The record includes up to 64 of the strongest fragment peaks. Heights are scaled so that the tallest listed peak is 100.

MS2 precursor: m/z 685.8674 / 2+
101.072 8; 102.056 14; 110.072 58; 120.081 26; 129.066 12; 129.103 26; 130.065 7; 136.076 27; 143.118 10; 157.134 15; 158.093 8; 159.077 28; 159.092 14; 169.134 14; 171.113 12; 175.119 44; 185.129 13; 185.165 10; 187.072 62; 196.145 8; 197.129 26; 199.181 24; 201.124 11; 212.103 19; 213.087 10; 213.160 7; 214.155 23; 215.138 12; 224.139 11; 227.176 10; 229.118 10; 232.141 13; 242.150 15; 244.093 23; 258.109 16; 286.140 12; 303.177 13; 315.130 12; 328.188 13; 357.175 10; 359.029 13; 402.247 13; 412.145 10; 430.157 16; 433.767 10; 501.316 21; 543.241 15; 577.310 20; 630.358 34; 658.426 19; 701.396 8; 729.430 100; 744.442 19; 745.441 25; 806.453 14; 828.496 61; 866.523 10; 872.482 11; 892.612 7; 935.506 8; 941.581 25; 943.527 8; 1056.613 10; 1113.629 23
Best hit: DAAGDLVVEVVAGR (prob. 0.99)
Molecular formula: C58H99N17O21; Matched intensity: 56%; Protein's organism: Frankia alni; Order taken from the database: D1-A2
Matched peaks: int(AG-CO) at 101.072 | E immonium at 102.056 | int(AG) at 129.066 | int(VA-CO) at 143.118 | y(1)-NH3+ at 158.093 | a(2)+ at 159.077 | int(VA) at 171.113 | y(1)+ at 175.119 | int(LV-CO) at 185.165 | b(2)+ at 187.072 | int(DL-CO) at 201.124 | int(LV) at 213.160 | int(DL) at 229.118 | y(2)+ at 232.141 | int(AGD) at 244.093 | b(3)+ at 258.109 | int(GDL) at 286.140 | y(3)+ at 303.177 | b(4)+ at 315.130 | int(DLV) at 328.188 | int(AGDL) at 357.175 | y(4)+ at 402.247 | b(5)-H2O+ at 412.145 | b(5)+ at 430.157 | y(5)+ at 501.316 | b(6)+ at 543.241 | y(6)+ at 630.358 | y(7)+ at 729.430 | y(8)+ at 828.496 | y(9)+ at 941.581 | y(10)+ at 1056.613 | y(11)+ at 1113.629

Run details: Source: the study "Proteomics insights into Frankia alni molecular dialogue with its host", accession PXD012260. Species of origin: Frankia alni ACN14a. Experimental condition: strain: ACN14a. The protease used was trypsin. Mass spectrometer: Q Exactive.